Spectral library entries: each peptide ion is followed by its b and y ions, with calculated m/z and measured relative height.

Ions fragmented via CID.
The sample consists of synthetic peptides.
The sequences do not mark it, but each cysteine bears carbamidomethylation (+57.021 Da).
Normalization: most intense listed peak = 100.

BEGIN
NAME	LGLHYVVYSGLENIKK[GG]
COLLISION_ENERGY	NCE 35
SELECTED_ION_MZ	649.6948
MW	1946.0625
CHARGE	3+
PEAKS
261.156 / 23 (y1)
284.197 / 1 (b3)
342.197 / 3 (b6^2)
373.214 / 7 (y5^2)
389.251 / 41 (y2)
391.732 / 3 (b7^2)
421.256 / 8 (b4)
429.756 / 10 (y6^2)
458.267 / 21 (y7^2)
473.263 / 11 (b8^2)
501.783 / 24 (y8^2)
502.335 / 34 (y3)
516.779 / 8 (b9^2)
545.290 / 20 (b10^2)
583.314 / 25 (y9^2)
584.319 / 11 (b5)
601.832 / 36 (b11^2)
616.378 / 90 (y4)
632.848 / 25 (y10^2)
666.353 / 25 (b12^2)
682.383 / 3 (y11^2)
683.388 / 14 (b6)
723.375 / 23 (b13^2)
745.420 / 100 (y5)
763.914 / 12 (y12^2)
779.917 / 57 (b14^2)
782.456 / 36 (b7)
832.444 / 17 (y13^2)
843.964 / 19 (b15^2)
858.504 / 21 (y6)
888.986 / 6 (y14^2)
915.526 / 21 (y7)
917.497 / 41 (y15^2)
945.519 / 33 (b8)
1002.558 / 9 (y8)
1032.551 / 15 (b9)
1089.573 / 32 (b10)
1165.621 / 1 (y9)
1202.657 / 9 (b11)
1331.699 / 2 (b12)
END

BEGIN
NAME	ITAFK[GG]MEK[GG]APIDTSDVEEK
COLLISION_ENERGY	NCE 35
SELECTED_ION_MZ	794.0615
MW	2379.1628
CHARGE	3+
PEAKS
276.155 / 4 (y2)
286.176 / 1 (b3)
353.666 / 2 (y6^2)
405.198 / 8 (y3)
433.245 / 3 (b4)
461.704 / 4 (y8^2)
504.266 / 10 (y4)
518.246 / 5 (y9^2)
566.772 / 100 (y10^2)
589.305 / 10 (b8^2)
602.291 / 17 (y11^2)
619.293 / 5 (y5)
624.824 / 27 (b9^2)
673.350 / 9 (b10^2)
675.382 / 14 (b5)
706.325 / 10 (y6)
723.360 / 38 (y12^2)
729.892 / 15 (b11^2)
806.423 / 5 (b6)
807.373 / 19 (y7)
837.930 / 4 (b13^2)
853.401 / 14 (y14^2)
881.446 / 3 (b14^2)
922.400 / 44 (y8)
935.466 / 9 (b7)
938.959 / 5 (b15^2)
974.470 / 12 (y15^2)
988.493 / 10 (b16^2)
1035.484 / 17 (y9)
1048.004 / 27 (y16^2)
1053.015 / 4 (b17^2)
1083.523 / 49 (y17^2)
1117.536 / 5 (b18^2)
1132.537 / 89 (y10)
1134.047 / 45 (y18^2)
1177.603 / 10 (b8)
1203.574 / 16 (y11)
1248.641 / 36 (b9)
1345.693 / 2 (b10)
END

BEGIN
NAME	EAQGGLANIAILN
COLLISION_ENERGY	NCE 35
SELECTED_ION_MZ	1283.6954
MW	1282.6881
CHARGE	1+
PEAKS
627.310 / 5 (b7)
657.393 / 2 (y6)
728.430 / 2 (y7)
741.353 / 6 (b8)
854.437 / 36 (b9)
925.474 / 28 (b10)
955.557 / 3 (y10)
1038.558 / 99 (b11)
1083.616 / 6 (y11)
1151.642 / 100 (b12)
1154.653 / 1 (y12)
END

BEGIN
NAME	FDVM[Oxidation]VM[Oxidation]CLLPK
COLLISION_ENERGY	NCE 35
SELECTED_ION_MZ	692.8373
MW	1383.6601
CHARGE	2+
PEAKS
244.166 / 42 (y2)
263.103 / 3 (b2)
315.686 / 1 (y5^2)
357.250 / 21 (y3)
362.171 / 7 (b3)
470.334 / 3 (y4)
509.206 / 14 (b4)
512.255 / 8 (y8^2)
561.790 / 53 (y9^2)
608.275 / 17 (b5)
619.303 / 5 (y10^2)
630.364 / 15 (y5)
755.310 / 8 (b6)
777.400 / 39 (y6)
876.468 / 28 (y7)
915.341 / 3 (b7)
1023.504 / 26 (y8)
1028.425 / 24 (b8)
1122.572 / 6 (y9)
1141.509 / 100 (b9)
1237.599 / 2 (y10)
1238.562 / 3 (b10)
END